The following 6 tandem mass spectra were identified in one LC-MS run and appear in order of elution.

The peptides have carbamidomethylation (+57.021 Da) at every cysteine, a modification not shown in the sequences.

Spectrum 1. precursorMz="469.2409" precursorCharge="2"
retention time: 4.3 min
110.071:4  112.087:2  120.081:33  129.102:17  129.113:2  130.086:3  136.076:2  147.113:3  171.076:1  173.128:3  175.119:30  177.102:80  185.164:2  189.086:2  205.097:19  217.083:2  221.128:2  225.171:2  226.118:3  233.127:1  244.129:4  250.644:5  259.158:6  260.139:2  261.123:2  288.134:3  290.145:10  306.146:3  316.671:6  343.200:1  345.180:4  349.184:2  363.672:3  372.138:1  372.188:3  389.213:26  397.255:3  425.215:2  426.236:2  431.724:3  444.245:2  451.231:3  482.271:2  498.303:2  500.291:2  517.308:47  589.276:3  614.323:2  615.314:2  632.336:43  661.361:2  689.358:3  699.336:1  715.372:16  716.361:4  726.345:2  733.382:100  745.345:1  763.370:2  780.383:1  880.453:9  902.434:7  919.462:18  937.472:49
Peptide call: GFTDKVDR, very high
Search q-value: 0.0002; Precursor neutral mass: 936.467 Da
Assigned peaks: 112.087 -> imm. R-17, 120.081 -> imm. F, 129.113 -> imm. R, 175.119 -> y1, 177.102 -> a2, 189.086 -> TD-28 internal, 205.097 -> b2, 217.083 -> TD internal, 244.129 -> DK internal, 250.644 -> y4-17^2, 259.158 -> y4^2, 288.134 -> b3-18, 290.145 -> y2, 306.146 -> b3, 316.671 -> y5^2, 343.200 -> DKV internal, 372.188 -> y3-17, 389.213 -> y3, 431.724 -> y7-18^2, 444.245 -> TDKV internal, 517.308 -> y4, 614.323 -> y5-18, 615.314 -> y5-17, 632.336 -> y5, 715.372 -> y6-18, 716.361 -> y6-17, 733.382 -> y6, 745.345 -> b7-18, 880.453 -> y7, 937.472 -> precursor

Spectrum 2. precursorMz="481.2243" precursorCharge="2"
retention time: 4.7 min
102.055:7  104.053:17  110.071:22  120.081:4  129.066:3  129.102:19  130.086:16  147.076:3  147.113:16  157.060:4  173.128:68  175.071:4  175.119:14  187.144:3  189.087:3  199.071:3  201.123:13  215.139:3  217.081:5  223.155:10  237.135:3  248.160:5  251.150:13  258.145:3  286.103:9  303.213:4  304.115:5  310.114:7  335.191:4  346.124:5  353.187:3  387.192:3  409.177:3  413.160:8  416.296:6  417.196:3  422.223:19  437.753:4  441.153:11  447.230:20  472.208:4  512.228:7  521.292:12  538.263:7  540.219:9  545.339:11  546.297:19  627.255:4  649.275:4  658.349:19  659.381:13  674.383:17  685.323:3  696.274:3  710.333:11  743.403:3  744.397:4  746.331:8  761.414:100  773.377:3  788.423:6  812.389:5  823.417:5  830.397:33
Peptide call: HSPMSSSTK, very high
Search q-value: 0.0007; Precursor neutral mass: 960.434 Da
Assigned peaks: 104.053 -> imm. M, 110.071 -> imm. H, 129.102 -> y1-18, 130.086 -> y1-17, 147.113 -> y1, 248.160 -> y2, 335.191 -> y3, 422.223 -> y4, 512.228 -> a5, 540.219 -> b5, 627.255 -> b6, 696.274 -> b7-18

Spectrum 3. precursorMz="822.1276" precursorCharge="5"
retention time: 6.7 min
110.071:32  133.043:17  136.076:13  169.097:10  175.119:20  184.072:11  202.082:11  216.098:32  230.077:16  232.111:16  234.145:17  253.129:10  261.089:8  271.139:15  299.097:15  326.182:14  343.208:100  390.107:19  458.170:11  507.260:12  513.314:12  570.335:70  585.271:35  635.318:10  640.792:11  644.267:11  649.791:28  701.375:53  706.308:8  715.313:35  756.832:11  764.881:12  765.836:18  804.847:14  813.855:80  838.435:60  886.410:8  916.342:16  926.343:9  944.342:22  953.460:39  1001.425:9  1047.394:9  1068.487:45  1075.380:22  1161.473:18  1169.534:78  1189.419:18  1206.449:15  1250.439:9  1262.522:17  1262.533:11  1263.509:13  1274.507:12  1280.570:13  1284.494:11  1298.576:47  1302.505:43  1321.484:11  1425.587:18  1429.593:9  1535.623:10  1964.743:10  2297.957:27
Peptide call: NDCVDGSDEHNCPTHAPASCLDTQYTCDNHQCISK, high
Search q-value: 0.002; Precursor neutral mass: 4105.602 Da
Assigned peaks: 110.071 -> imm. H, 133.043 -> imm. C(cam), 136.076 -> imm. Y, 202.082 -> a2, 230.077 -> b2, 234.145 -> y2, 390.107 -> b3, 507.260 -> y4, 635.318 -> y5, 886.410 -> y7, 1161.473 -> y9, 1262.522 -> y10, 1425.587 -> y11, 1535.623 -> y12-18, 2297.957 -> y19
Likely co-fragmented peptide: GGTMETDDHMGGIPAR [z=2] - 175.119 -> y1, 216.098 -> b3, 343.208 -> y3, 513.314 -> y5, 570.335 -> y6, 701.375 -> y7, 838.435 -> y8, 944.342 -> b9, 953.460 -> y9, 1068.487 -> y10, 1075.380 -> b10, 1169.534 -> y11, 1189.419 -> b12, 1298.576 -> y12, 1302.505 -> b13

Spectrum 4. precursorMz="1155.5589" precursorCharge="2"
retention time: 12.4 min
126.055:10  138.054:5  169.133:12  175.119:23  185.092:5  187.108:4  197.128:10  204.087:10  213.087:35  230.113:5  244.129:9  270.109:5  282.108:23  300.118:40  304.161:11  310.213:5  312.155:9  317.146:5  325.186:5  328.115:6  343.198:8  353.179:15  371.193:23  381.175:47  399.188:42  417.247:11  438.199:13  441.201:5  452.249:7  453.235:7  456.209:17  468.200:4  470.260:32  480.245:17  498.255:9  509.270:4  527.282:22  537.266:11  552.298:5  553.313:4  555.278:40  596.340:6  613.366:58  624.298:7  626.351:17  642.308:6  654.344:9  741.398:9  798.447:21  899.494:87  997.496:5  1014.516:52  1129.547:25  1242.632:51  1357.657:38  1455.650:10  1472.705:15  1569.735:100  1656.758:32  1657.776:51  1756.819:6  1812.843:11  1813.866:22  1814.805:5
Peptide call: VPDSVGVSPDDLDDTGQPVLER, very high
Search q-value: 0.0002; Precursor neutral mass: 2309.103 Da
Assigned peaks: 169.133 -> a2, 175.119 -> y1, 185.092 -> SP internal, 187.108 -> SV internal, 197.128 -> b2, 213.087 -> PD internal, 244.129 -> SVG internal, 282.108 -> PDS-18 internal, 300.118 -> PDS internal, 304.161 -> y2, 310.213 -> PVL internal, 312.155 -> b3, 325.186 -> QPV internal, 328.115 -> PDD internal, 343.198 -> SVGV internal, 371.193 -> a4, 381.175 -> b4-18, 399.188 -> b4, 417.247 -> y3, 441.201 -> PDDL internal, 456.209 -> PDSVG internal, 470.260 -> a5, 480.245 -> b5-18, 498.255 -> b5, 527.282 -> a6, 537.266 -> b6-18, 555.278 -> b6, 596.340 -> y5-17, 613.366 -> y5, 626.351 -> a7, 654.344 -> b7, 798.447 -> y7, 899.494 -> y8, 997.496 -> y9-17, 1014.516 -> y9, 1129.547 -> y10, 1242.632 -> y11, 1357.657 -> y12, 1455.650 -> y13-17, 1569.735 -> y14, 1656.758 -> y15

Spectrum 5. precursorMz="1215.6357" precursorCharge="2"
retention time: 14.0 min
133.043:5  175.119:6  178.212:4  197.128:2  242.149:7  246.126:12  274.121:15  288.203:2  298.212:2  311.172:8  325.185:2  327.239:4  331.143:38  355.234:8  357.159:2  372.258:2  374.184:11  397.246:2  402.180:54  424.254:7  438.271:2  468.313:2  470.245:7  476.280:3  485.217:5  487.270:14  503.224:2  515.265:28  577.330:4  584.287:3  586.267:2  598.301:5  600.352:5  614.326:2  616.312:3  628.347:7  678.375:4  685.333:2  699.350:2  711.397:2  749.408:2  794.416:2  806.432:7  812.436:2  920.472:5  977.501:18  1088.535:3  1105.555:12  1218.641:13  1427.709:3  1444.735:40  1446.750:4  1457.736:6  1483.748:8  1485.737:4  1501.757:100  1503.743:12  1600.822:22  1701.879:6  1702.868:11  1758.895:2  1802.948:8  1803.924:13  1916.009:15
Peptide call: CLGAIITTVGPELQGNGATTSTIR, very high
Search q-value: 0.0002; Precursor neutral mass: 2429.257 Da
Assigned peaks: 133.043 -> a1, 175.119 -> y1, 242.149 -> LQ internal, 246.126 -> a2, 274.121 -> b2, 288.203 -> y2, 298.212 -> AII internal, 331.143 -> b3, 355.234 -> LGAI internal, 374.184 -> a4, 402.180 -> b4, 476.280 -> y4, 487.270 -> a5, 515.265 -> b5, 577.330 -> y5, 600.352 -> a6, 628.347 -> b6, 678.375 -> y6, 749.408 -> y7, 806.432 -> y8, 812.436 -> b8-18, 920.472 -> y9, 977.501 -> y10, 1088.535 -> y11-17, 1105.555 -> y11, 1218.641 -> y12, 1427.709 -> y14-17, 1444.735 -> y14, 1483.748 -> y15-18, 1501.757 -> y15, 1600.822 -> y16, 1701.879 -> y17, 1702.868 -> y17 iso1, 1916.009 -> y19

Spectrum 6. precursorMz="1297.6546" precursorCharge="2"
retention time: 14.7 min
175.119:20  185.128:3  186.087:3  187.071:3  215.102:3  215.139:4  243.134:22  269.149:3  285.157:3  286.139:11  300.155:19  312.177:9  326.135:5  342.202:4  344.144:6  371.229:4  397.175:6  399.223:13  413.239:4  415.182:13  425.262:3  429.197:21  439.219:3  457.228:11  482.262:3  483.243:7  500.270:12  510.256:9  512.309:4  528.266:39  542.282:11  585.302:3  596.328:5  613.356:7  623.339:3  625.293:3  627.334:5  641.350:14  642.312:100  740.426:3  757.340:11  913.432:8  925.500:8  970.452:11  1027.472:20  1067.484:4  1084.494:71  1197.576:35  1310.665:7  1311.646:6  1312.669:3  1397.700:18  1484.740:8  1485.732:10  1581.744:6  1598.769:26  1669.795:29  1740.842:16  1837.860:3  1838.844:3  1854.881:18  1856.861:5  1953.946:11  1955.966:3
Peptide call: LEVDAIVNAANSSLLGGGGVDGCIHR, very high
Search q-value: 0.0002; Precursor neutral mass: 2593.295 Da
Assigned peaks: 175.119 -> y1, 185.128 -> AI internal, 186.087 -> NA internal, 187.071 -> DA internal, 215.102 -> VD internal, 215.139 -> a2, 243.134 -> b2, 285.157 -> VNA internal, 286.139 -> VDA internal, 300.155 -> DAI internal, 312.177 -> y2, 326.135 -> EVD-18 internal, 342.202 -> b3, 344.144 -> EVD internal, 371.229 -> SLLG internal, 399.223 -> VDAI internal, 415.182 -> EVDA internal, 425.262 -> y3, 439.219 -> b4-18, 457.228 -> b4, 500.270 -> a5, 510.256 -> b5-18, 528.266 -> b5, 613.356 -> a6, 623.339 -> b6-18, 625.293 -> y5-17, 641.350 -> b6, 642.312 -> y5, 757.340 -> y6, 913.432 -> y8, 925.500 -> b9, 970.452 -> y9, 1027.472 -> y10, 1084.494 -> y11, 1197.576 -> y12, 1310.665 -> y13, 1581.744 -> y16-17, 1598.769 -> y16, 1669.795 -> y17, 1740.842 -> y18, 1837.860 -> y19-17, 1854.881 -> y19, 1953.946 -> y20

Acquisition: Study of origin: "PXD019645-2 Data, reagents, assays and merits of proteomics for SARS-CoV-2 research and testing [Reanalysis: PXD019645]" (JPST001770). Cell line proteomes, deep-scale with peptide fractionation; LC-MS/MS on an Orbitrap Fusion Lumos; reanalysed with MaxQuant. Digestion protease: trypsin. Spectra from Orbitrap Fusion Lumos.